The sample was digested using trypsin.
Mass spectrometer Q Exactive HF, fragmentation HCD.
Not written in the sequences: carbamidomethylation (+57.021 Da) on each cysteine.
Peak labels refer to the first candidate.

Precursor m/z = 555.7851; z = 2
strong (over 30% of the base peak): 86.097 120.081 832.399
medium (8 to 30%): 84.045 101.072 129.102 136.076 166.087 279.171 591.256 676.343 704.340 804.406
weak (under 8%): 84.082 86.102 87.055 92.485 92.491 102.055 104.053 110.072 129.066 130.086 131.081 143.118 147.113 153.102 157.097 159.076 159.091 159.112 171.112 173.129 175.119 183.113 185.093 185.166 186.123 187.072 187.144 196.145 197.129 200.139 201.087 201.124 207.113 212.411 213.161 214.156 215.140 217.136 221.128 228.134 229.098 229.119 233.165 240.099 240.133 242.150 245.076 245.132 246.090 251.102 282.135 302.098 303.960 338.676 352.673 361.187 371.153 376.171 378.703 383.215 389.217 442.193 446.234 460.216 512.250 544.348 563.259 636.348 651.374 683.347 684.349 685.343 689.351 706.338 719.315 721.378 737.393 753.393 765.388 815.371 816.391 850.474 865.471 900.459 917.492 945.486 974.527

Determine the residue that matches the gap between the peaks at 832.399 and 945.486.
With a residue mass of 113.084, leucine or isoleucine (L/I) matches the gap of 113.087.

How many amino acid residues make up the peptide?
Length: 9 residues.

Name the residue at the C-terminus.
Phenylalanine, F.

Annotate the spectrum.
86.097 = immonium L/I | 832.399 = b7+ | 120.081 = immonium F | 704.340 = b6+ | 591.256 = b5+ | 166.087 = y1+ | 84.045 = immonium E-H2O | 101.072 = immonium Q | 279.171 = y2+ | 804.406 = a7+ | 676.343 = a6+ | 242.150 = int. IQ | 104.053 = immonium M | 917.492 = a8+ | 102.055 = immonium E | 945.486 = b8+ | 563.259 = a5+ | 214.156 = int. IQ-CO | 352.673 = b6++ | 389.217 = y3-H2O+ | 815.371 = b7-NH3+ | 217.136 = int. MI-CO | 460.216 = b4+ | 245.132 = int. MI

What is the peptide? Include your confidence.
SRESMIQLF (99%)

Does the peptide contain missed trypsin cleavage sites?
1; cleavage was missed after R2.

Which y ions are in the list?
y1 and y2.